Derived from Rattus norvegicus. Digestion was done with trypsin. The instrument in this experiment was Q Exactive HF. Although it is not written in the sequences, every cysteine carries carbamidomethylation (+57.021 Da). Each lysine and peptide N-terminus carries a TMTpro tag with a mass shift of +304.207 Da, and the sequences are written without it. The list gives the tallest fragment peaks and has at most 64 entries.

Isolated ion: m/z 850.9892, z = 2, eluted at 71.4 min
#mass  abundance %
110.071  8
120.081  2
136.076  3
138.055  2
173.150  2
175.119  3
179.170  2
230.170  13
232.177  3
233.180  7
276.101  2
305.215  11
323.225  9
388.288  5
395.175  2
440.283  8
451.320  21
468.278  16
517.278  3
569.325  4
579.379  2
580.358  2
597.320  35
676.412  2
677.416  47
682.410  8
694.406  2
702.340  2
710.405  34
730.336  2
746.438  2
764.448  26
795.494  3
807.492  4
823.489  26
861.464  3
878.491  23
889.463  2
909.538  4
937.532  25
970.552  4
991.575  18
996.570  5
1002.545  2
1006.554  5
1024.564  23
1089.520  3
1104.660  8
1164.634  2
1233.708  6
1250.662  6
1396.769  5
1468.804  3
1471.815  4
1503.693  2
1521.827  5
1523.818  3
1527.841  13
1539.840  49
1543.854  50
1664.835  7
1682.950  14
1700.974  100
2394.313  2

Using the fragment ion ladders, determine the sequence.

With m/z 850.9892 and charge 2+, the precursor has a neutral mass of 1699.964 Da.

The y-ion series, read from the C-terminus, with a start of 19.018 (water plus a proton):
y1 451.320: +432.302 = K(+304.21)
y2 580.358: +129.038 = E
y3 677.416: +97.058 = P
y4 764.448: +87.032 = S
y5 878.491: +114.043 = N
y6 991.575: +113.084 = L/I
y7 1104.660: +113.085 = L/I
y8 1233.708: +129.048 = E
Interval from the last y ion to the full peptide (MH+): 467.26 = Y with the terminal +304.21

b-ion ladder, read starting at the N-terminus, from a single proton (1.007):
b1 468.278: +467.271 = Y with the terminal +304.21
b2 597.320: +129.042 = E
b3 710.405: +113.085 = L/I
b4 823.489: +113.084 = L/I
b5 937.532: +114.043 = N
b6 1024.564: +87.032 = S
b8 1250.662: +226.098 = a gap (could be E + P, in either order)
Difference between MH+ less water and the last b ion: 432.30 = K(+304.21)

Match = YEILNSPEK, mass (calc.) = 1699.964 Da. Note that the steps do not separate L from I.

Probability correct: 0.99
Fragment ions:
| m/z | ion |
|---|---|
| 1700.974 | prec |
| 677.416 | y3 |
| 597.320 | b2 |
| 710.405 | b3 |
| 823.489 | b4 |
| 764.448 | y4 |
| 937.532 | b5 |
| 1024.564 | b6 |
| 878.491 | y5 |
| 451.320 | y1 |
| 991.575 | y6 |
| 468.278 | b1 |
| 305.215 | intact tag |
| 1104.660 | y7 |
| 440.283 | a1 |
| 682.410 | a3 |
| 1250.662 | b8 |
| 1233.708 | y8 |
| 996.570 | a6 |
| 1006.554 | b6-H2O |
| 569.325 | a2 |
| 909.538 | a5 |
| 136.076 | imm Y |
| 861.464 | y5-NH3 |
| 795.494 | a4 |
| 580.358 | y2 |
| 746.438 | y4-H2O |